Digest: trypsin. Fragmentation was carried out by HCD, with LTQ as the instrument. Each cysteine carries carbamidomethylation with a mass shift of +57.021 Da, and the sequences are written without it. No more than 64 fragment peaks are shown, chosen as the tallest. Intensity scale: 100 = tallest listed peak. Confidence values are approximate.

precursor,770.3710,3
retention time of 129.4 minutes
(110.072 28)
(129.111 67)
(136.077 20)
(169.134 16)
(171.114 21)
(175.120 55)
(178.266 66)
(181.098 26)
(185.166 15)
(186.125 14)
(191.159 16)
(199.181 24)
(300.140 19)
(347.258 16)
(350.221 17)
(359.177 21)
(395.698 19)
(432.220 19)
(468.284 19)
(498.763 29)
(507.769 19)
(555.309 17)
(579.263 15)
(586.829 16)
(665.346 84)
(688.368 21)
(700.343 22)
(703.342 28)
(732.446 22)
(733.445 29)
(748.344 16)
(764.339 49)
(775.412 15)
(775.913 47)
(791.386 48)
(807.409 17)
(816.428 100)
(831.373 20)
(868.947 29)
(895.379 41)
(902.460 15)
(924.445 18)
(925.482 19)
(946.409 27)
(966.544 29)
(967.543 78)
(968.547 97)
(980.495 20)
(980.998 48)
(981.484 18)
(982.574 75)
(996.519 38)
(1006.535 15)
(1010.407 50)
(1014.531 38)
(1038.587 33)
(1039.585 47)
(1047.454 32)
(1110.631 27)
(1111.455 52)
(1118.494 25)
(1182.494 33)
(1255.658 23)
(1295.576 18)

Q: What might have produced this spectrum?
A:
- IPSAVGYQPTLATDMGQM[Oxidation]QER | secure

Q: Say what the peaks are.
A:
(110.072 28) [?]
(129.111 67) [?]
(136.077 20) [immonium Y]
(169.134 16) [?]
(171.114 21) [?]
(175.120 55) [y1]
(178.266 66) [?]
(181.098 26) [?]
(185.166 15) [?]
(186.125 14) [?]
(191.159 16) [?]
(199.181 24) [?]
(300.140 19) [?]
(347.258 16) [?]
(350.221 17) [?]
(359.177 21) [?]
(395.698 19) [?]
(432.220 19) [y3]
(468.284 19) [b5]
(498.763 29) [?]
(507.769 19) [?]
(555.309 17) [?]
(579.263 15) [y4]
(586.829 16) [?]
(665.346 84) [?]
(688.368 21) [b7]
(700.343 22) [y6-CH4SO]
(703.342 28) [?]
(732.446 22) [?]
(733.445 29) [?]
(748.344 16) [?]
(764.339 49) [y6]
(775.412 15) [?]
(775.913 47) [?]
(791.386 48) [?]
(807.409 17) [?]
(816.428 100) [b8]
(831.373 20) [?]
(868.947 29) [?]
(895.379 41) [y7]
(902.460 15) [?]
(924.445 18) [?]
(925.482 19) [?]
(946.409 27) [y8-CH4SO]
(966.544 29) [?]
(967.543 78) [?]
(968.547 97) [?]
(980.495 20) [?]
(980.998 48) [?]
(981.484 18) [?]
(982.574 75) [?]
(996.519 38) [b10-H2O]
(1006.535 15) [?]
(1010.407 50) [y8]
(1014.531 38) [b10]
(1038.587 33) [?]
(1039.585 47) [?]
(1047.454 32) [y9-CH4SO]
(1110.631 27) [?]
(1111.455 52) [y9]
(1118.494 25) [y10-CH4SO]
(1182.494 33) [y10]
(1255.658 23) [?]
(1295.576 18) [y11]